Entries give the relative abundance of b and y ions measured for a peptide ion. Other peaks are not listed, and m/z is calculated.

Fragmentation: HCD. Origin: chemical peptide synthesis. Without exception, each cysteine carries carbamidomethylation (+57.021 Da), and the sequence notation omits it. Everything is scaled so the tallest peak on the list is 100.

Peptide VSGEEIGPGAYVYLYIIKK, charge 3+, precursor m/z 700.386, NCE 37
147.113 28 y1+
187.108 48 b2+
244.129 9 b3+
275.208 61 y2+
373.172 12 b4+
388.292 58 y3+
501.376 36 y4+
502.214 16 b5+
615.298 10 b6+
664.439 60 y5+
672.320 7 b7+
714.419 28 y12++
742.929 22 y13++
777.523 45 y6+
826.394 13 b9+
897.431 21 b10+
940.587 100 y7+
1039.655 65 y8+
1060.495 9 b11+
1159.563 5 b12+
1202.718 55 y9+
1273.755 13 y10+
1330.777 27 y11+
1427.830 33 y12+
1484.851 36 y13+

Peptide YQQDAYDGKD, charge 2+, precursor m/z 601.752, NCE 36
134.045 3 y1+
262.140 27 y2+
292.129 48 b2+
319.161 65 y3+
420.188 4 b3+
434.188 100 y4+
535.233 2 b9++
597.251 37 y5+
606.252 2 b5+
668.289 24 y6+
783.316 18 y7+
911.374 14 y8+
1039.433 3 y9+

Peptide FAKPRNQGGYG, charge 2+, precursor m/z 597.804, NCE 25
219.113 9 b2+
239.103 5 y2+
347.208 9 b3+
450.246 5 b8++
478.757 14 b9++
488.752 50 y9++
524.270 14 y10++
560.288 36 b10++
848.401 100 y8+
956.506 9 b9+
976.496 9 y9+